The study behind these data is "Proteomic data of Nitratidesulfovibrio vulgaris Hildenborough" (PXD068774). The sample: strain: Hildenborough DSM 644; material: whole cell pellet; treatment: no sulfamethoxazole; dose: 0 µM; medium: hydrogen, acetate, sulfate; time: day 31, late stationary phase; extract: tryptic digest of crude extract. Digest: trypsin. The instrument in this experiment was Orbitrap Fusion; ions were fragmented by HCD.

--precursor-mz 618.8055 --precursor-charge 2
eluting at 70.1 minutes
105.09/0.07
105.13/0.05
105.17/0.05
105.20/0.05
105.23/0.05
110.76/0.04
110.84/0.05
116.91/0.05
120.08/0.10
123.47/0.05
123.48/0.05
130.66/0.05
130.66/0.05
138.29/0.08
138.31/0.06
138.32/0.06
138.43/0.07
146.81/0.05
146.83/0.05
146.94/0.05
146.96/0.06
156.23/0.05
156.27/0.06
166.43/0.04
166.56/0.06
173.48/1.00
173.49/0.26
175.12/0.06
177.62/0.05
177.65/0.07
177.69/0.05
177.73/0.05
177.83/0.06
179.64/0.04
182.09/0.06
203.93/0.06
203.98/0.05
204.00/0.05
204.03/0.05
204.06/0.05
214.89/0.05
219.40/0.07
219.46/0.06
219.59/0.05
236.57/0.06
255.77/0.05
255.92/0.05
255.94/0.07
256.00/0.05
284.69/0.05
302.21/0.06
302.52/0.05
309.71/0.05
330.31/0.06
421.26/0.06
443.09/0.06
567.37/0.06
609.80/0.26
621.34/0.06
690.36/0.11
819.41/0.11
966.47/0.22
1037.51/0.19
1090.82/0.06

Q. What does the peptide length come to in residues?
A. Peptide length = 10 residues.

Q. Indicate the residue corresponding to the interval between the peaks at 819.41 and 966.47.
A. The match is phenylalanine (F): gap 147.06, residue mass 147.07.

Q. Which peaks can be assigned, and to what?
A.
175.12 → y1+
690.36 → y5+
819.41 → y6+
966.47 → y7+
1037.51 → y8+
182.09 → b2-H2O+
609.80 → p-H2O++
120.08 → immonium F

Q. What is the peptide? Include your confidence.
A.
- QAAFEELLC(cam)R - 0.99

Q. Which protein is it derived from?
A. diguanylate cyclase (DVU_0636, Q72EE2), residues 227 to 236.